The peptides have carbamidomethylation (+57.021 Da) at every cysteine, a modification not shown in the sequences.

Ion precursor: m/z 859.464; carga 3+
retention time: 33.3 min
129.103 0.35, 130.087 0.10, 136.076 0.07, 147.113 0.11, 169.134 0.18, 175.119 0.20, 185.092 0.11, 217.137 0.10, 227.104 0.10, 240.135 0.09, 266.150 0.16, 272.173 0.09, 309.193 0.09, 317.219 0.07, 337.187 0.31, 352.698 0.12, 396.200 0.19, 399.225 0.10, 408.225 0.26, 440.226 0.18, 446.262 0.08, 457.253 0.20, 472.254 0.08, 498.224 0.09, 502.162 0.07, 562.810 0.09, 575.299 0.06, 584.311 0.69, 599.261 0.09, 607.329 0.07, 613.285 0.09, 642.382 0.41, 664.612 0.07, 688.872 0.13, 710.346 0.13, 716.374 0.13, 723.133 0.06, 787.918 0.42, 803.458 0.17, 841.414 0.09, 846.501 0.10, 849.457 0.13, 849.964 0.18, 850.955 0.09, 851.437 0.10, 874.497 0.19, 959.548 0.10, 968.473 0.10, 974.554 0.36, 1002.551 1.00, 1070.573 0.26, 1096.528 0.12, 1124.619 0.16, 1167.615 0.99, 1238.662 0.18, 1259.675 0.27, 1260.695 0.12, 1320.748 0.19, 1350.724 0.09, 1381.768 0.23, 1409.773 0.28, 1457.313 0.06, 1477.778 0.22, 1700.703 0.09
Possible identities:
* (+43.01)-AAPRPAPVAQPPAAAPPSAVGSSAAAPR [fairly high, 90%]
Modified residues: carbamylation on the N-terminus | Calculated mass: 2575.3619 Da | Intensity explained: 57% | Bonds covered: 13 of 27 | Measured neutral mass: 2575.370 Da
Annotated peaks: 175.119 [y(1)], 272.173 [y(2)], 716.374 [y(8)], 408.225 [y(9)++], 1070.573 [y(12)], 1167.615 [y(13)], 584.311 [y(13)++], 1238.662 [y(14)], 1477.778 [y(17)], 787.918 [y(18)++], 607.329 [b(6)], 352.698 [b(7)++], 803.458 [b(8)], 874.497 [b(9)], 1002.551 [b(10)], 1409.773 [b(15)], 399.225 [y(9)-H2O++], 575.299 [y(13)-H2O++], 1320.748 [b(14)-H2O], 846.501 [a(9)], 974.554 [a(10)], 185.092 [int. PS], 240.135 [int. PAA], 266.150 [int. PAP], 337.187 [int. PPAA]

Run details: The sample was prepared from Homo sapiens. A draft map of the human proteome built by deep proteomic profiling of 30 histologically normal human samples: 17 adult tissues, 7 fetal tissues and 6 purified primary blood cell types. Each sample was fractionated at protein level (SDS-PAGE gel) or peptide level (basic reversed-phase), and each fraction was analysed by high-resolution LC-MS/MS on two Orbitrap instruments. Recorded for this sample: clinical group: histologically normal; time: fetal; material: heart; extract: basic reversed-phase peptide fractionation; method: basic reversed-phase fractionation, LTQ Orbitrap Elite; fraction: 20. Proteolysis: trypsin. Fragmentation: HCD.